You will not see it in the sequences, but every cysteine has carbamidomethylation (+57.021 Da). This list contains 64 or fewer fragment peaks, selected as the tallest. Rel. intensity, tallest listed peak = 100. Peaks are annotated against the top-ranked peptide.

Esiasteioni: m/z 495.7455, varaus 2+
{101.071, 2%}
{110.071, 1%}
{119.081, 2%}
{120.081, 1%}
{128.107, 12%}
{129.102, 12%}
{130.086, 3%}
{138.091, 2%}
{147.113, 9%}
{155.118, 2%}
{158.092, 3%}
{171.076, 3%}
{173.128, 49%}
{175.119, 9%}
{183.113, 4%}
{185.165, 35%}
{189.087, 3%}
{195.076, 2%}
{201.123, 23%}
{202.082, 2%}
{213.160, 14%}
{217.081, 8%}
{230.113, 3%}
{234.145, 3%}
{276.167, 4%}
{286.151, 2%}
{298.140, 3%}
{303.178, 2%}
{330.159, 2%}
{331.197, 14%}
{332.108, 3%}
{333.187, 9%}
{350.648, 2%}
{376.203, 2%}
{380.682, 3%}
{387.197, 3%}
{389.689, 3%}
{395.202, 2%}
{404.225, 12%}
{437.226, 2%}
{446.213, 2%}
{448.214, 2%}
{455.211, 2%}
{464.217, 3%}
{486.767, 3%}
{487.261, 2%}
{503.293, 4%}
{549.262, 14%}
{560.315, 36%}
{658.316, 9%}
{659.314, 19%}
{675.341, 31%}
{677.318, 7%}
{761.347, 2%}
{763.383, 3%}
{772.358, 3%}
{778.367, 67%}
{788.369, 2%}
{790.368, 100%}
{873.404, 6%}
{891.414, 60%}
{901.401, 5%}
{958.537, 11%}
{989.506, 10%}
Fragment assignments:
175.12  y1 +R
276.17  y2 +T
404.23  y3 +Q
503.29  y4 +V
560.32  y5 +G
675.34  y6 +D
790.37  y7 +D
891.41  y8 +T
446.21  y8++
201.12  b2 +VT
158.09  y1-NH3
387.20  y3-NH3
658.32  y6-NH3
772.36  y7-H2O
873.40  y8-H2O
183.11  b2-H2O
298.14  b3-H2O
173.13  a2
189.09  internal-TD-CO
217.08  internal-TD
230.11  internal-QT
332.11  internal-TDD
101.07  imm Q
Candidate sequences:
1) VTDDGVQTR, probability 99%
Formula: C39H67N13O17 | Share of listed intensity explained: 56% | Cleavages seen: 8 of 8

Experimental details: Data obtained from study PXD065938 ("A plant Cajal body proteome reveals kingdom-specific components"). The origin of the sample is Nicotiana benthamiana. Sample details: material: leaf nuclear fractions and isolated Cajal bodies; extract: fluorescence-activated sorted nuclei and particles, crosslink reversed; method: label-free, Orbitrap Exploris 480, top20 HCD; pooled peak list. Enzyme used for proteolysis: trypsin. Fragment peaks have been charge-reduced to 1+ wherever their charge could be determined.